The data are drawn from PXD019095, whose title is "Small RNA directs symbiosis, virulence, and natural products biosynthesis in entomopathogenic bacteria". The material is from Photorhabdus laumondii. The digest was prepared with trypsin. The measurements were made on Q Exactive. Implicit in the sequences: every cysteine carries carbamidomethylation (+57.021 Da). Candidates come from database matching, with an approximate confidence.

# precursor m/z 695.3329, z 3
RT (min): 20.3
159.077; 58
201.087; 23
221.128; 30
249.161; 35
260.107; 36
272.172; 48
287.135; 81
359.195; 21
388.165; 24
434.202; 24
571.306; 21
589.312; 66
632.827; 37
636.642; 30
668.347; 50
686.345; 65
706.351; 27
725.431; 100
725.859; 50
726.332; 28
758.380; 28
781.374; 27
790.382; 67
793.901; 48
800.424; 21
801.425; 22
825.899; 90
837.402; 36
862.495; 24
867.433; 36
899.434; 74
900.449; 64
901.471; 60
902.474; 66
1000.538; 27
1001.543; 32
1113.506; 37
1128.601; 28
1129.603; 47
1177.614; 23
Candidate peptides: {"SAQFAEDASPM[Oxidation]AHPIRPDK": "99%"}
Modifications: oxidation on M11 | Theoretical neutral mass: 2082.9793 Da | Mass error: -1.2 ppm | Bond coverage: 11 of 18 | Source protein: Aminopeptidase N (pepN, A0A6L9JHA6) | Residues: 350-368 | Organism: Photorhabdus laumondii | Neutral mass: 2082.977 Da | Order taken from the database: S1-A2, P10-A12, P14-R16, P17-K19
What each peak is: 359.195 [y3]; 725.431 [y6]; 862.495 [y7]; 1177.614 [y10]; 589.312 [y10^2]; 632.827 [y11^2]; 668.347 [y12^2]; 725.859 [y13^2]; 790.382 [y14^2]; 825.899 [y15^2]; 899.434 [y16^2]; 159.077 [b2]; 287.135 [b3]; 434.202 [b4]; 758.380 [y14-CH4SO^2]; 781.374 [y14-H2O^2]; 793.901 [y15-CH4SO^2]; 867.433 [y16-CH4SO^2]; 201.087 [internal AE]